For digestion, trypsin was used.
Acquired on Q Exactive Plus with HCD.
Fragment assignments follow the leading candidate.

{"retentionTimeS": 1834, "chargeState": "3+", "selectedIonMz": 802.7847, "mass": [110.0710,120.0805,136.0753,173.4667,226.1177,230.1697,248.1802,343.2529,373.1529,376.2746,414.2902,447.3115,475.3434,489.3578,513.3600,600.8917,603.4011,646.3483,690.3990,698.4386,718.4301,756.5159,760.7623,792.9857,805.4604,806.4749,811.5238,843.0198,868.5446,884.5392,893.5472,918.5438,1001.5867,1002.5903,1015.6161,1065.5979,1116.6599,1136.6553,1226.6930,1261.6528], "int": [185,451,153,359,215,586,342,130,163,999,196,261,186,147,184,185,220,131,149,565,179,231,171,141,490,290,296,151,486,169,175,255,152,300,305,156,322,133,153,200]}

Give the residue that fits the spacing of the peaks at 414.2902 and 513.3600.
A residue mass of 99.0684, that of valine (V), matches the observed gap of 99.0698.

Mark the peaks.
376.27 y(1)
489.36 y(2)
603.40 y(3)
718.43 y(4)
805.46 y(5)
918.54 y(6)
343.25 b(1)
414.29 b(2)
513.36 b(3)
698.44 b(5)
811.52 b(6)
868.54 b(7)
1015.62 b(8)
1116.66 b(9)
1001.59 y(7)-CH4SO
1226.69 y(9)-CH4SO
226.12 internal PQ
373.15 internal PQM[+15.9949]
120.08 imm. F
230.17 intact tag

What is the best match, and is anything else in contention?
[+229.1629]-IAVGQLGFTPQM[+15.9949]LSDNIK[+229.1629]
Match confidence: 0.99

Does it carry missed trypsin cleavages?
No missed cleavages.

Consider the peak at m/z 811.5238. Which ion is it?
The peak at m/z 811.5238 is b(6): the first 6 residues (IAVGQL), charge 1+.